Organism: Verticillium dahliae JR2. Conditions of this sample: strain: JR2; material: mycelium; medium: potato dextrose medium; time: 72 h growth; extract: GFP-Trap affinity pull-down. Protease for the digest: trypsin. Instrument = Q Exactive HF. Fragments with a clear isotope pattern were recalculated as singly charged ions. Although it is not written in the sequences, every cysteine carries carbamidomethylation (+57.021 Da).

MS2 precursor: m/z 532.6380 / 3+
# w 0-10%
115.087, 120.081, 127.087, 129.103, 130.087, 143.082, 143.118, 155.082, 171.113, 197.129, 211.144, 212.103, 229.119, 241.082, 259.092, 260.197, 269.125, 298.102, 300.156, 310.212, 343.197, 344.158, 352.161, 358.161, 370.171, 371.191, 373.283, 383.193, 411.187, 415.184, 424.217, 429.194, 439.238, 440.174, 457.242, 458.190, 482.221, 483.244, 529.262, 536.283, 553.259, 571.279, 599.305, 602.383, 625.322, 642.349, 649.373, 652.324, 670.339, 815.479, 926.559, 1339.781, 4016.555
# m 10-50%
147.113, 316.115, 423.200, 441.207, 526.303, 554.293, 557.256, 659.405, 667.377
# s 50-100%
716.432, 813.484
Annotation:
115.087: a2
127.087: int(PG-CO)
129.103: y1-H2O
130.087: y1-NH3
143.082: b2
143.118: int(AV-CO)
147.113: y1
155.082: int(PG)
171.113: int(AV)
211.144: int(LP)
212.103: int(PGG)
229.119: int(VE)
241.082: int(EE-H2O)
259.092: int(EE)
260.197: y2
269.125: int(PGGG)
298.102: int(EEG-H2O)
300.156: int(AVE)
316.115: int(EEG)
343.197: a4
358.161: int(VEE)
370.171: int(PGGGT)
371.191: b4
373.283: y3
415.184: int(VEEG)
441.207: int(PGGGTA)
482.221: b5-H2O
529.262: a6
557.256: b6
602.383: y6
642.349: a7
652.324: b7-H2O
659.405: y7
670.339: b7
716.432: y8
813.484: y9
926.559: y10
Match: AAVEEGILPGGGTALIK - near certain
Modified residues: none; Molecular formula: C71H122N18O23; Theoretical neutral mass: 1594.8930 Da; Intensity explained: 72%; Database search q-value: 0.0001